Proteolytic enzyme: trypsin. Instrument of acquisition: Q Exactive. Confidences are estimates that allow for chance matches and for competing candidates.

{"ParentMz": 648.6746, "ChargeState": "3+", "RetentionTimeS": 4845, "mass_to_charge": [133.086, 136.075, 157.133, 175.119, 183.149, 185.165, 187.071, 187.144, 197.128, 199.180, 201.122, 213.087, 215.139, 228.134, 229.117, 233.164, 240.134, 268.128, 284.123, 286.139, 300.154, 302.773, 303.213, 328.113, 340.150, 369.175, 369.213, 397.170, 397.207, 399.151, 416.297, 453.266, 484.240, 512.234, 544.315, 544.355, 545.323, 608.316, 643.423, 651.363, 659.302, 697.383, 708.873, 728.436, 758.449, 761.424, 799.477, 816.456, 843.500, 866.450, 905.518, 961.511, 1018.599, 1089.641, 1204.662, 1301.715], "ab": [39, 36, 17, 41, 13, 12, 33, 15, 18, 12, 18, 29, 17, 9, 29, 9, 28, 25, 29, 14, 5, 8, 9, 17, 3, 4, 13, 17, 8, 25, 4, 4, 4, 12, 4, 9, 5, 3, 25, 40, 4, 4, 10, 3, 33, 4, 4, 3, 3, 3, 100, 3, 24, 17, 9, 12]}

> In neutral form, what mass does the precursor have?
1943.002 Da, which is the difference m/z − 1.00728 multiplied by 3.

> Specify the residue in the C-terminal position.
R = arginine.

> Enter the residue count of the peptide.
17 amino acid residues.

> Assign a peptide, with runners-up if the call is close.
EGIDIDPDAIFDVQIKR [0.99]

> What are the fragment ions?
  175.119 y1
  303.213 y2
  416.297 y3
  544.355 y4
  643.423 y5
  758.449 y6
  905.518 y7
  453.266 y7^2+
  1018.599 y8
  1089.641 y9
  545.323 y9^2+
  1204.662 y10
  1301.715 y11
  651.363 y11^2+
  708.873 y12^2+
  187.071 b2
  300.154 b3
  397.170 b4-18
  201.122 internal ID-28
  213.087 internal DP
  228.134 internal VQ
  229.117 internal ID
  284.123 internal PDA
  286.139 internal GID
  328.113 internal DPD
  397.207 internal PDAI
  399.151 internal DPDA
  659.302 internal PDAIFD

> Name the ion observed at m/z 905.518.
Ion y7 is the peak at m/z 905.518: the last 7 residues (FDVQIKR), charge 1+.